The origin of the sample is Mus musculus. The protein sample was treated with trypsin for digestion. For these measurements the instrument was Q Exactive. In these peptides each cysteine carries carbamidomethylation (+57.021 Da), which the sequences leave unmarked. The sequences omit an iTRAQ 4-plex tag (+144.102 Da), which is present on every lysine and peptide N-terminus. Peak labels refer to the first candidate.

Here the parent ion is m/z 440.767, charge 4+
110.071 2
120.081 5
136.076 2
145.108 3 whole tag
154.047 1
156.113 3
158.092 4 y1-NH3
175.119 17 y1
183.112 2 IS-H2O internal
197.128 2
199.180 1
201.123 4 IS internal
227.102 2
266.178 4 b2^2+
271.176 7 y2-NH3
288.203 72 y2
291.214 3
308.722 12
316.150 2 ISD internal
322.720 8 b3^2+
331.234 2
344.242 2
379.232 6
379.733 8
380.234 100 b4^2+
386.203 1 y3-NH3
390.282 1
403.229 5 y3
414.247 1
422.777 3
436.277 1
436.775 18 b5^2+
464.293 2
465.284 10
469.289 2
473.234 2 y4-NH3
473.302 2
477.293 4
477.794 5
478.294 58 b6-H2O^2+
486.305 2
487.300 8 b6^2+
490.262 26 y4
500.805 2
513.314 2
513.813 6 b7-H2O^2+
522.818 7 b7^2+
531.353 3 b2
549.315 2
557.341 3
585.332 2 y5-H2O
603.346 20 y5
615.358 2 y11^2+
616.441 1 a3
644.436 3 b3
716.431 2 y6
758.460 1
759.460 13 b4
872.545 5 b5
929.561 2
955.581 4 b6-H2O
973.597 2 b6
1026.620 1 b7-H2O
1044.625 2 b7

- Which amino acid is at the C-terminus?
  That is arginine (R).

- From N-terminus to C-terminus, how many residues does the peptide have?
  13 amino acid residues.

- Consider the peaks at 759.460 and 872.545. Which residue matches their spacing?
  A residue mass of 113.084, that of leucine or isoleucine (L/I), matches the observed gap of 113.085.

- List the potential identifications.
  KNIDLTAIISDLR
Chance of being right: 99%

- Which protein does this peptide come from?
  Outer dense fiber protein 2 (Odf2, A3KGV1), residues 623 to 635.